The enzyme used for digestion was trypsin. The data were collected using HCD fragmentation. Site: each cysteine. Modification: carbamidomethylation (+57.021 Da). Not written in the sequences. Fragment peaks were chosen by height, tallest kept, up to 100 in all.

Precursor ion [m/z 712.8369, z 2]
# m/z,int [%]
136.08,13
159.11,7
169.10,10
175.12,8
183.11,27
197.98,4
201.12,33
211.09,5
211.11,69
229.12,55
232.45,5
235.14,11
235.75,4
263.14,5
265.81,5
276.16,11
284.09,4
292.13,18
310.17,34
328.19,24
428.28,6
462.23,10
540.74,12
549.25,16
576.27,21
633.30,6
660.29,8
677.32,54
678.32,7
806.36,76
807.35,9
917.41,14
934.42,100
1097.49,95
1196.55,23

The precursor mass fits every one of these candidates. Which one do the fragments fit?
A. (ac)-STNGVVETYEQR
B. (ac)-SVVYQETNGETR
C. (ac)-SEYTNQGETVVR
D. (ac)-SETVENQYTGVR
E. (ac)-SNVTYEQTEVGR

Answer: B
Number of matched b and y ions: 1 for A, 12 for B, 1 for C, 1 for D and 1 for E.

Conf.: secure
Labelled peaks: 136.08 imm(Y), 175.12 y1+, 201.12 a2+, 211.11 b2-H2O+, 229.12 b2+, 235.14 internal-VY-CO, 263.14 internal-VY, 276.16 y2+, 292.13 internal-YQ, 310.17 b3-H2O+, 328.19 b3+, 462.23 y4+, 540.74 y9-NH3++, 549.25 y9++, 576.27 y5+, 660.29 y6-NH3+, 677.32 y6+, 806.36 y7+, 934.42 y8+, 1097.49 y9+, 1196.55 y10+